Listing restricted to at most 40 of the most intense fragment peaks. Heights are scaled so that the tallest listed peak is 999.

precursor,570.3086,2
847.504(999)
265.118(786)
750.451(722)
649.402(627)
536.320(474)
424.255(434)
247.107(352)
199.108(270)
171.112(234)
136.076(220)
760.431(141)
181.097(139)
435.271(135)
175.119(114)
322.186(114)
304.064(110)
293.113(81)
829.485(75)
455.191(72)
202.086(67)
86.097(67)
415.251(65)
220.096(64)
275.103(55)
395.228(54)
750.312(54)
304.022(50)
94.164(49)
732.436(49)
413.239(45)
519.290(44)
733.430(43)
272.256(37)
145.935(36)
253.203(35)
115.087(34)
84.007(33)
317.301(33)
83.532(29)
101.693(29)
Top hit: EYPTLTLFR (0.99)
Formula: C54H82N12O15; Theoretical neutral mass: 1138.6023 Da; Precursor error: +0.3 ppm; Explained intensity: 82%; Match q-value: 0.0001; Source protein: Protein disulfide-isomerase (pdi, Q9BLM8); Observed mass: 1138.603 Da
Annotated peaks:
847.504(999) "y(7)"
265.118(786) "a(2)"
750.451(722) "y(6)"
649.402(627) "y(5)"
536.320(474) "y(4)"
424.255(434) "y(7)++"
247.107(352) "unassigned"
199.108(270) "internal PT"
171.112(234) "internal PT-CO"
136.076(220) "imm(Y)"
760.431(141) "unassigned"
181.097(139) "internal PT-H2O"
435.271(135) "y(3)"
175.119(114) "y(1)"
322.186(114) "y(2)"
304.064(110) "unassigned"
293.113(81) "b(2)"
829.485(75) "y(7)-H2O"
455.191(72) "unassigned"
202.086(67) "unassigned"
86.097(67) "imm(L/I)"
415.251(65) "y(7)-H2O++"
220.096(64) "unassigned"
275.103(55) "b(2)-H2O"
395.228(54) "unassigned"
750.312(54) "unassigned"
304.022(50) "unassigned"
94.164(49) "unassigned"
732.436(49) "y(6)-H2O"
413.239(45) "internal PTLT"
519.290(44) "y(4)-NH3"
733.430(43) "y(6)-NH3"
272.256(37) "unassigned"
145.935(36) "unassigned"
253.203(35) "unassigned"
115.087(34) "unassigned"
84.007(33) "unassigned"
317.301(33) "unassigned"
83.532(29) "unassigned"
101.693(29) "unassigned"

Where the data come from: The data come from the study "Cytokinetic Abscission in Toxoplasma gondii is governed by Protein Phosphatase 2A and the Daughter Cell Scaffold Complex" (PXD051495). The sample was prepared from Toxoplasma gondii. Proteolysis: trypsin. The spectra were recorded on Q Exactive HF.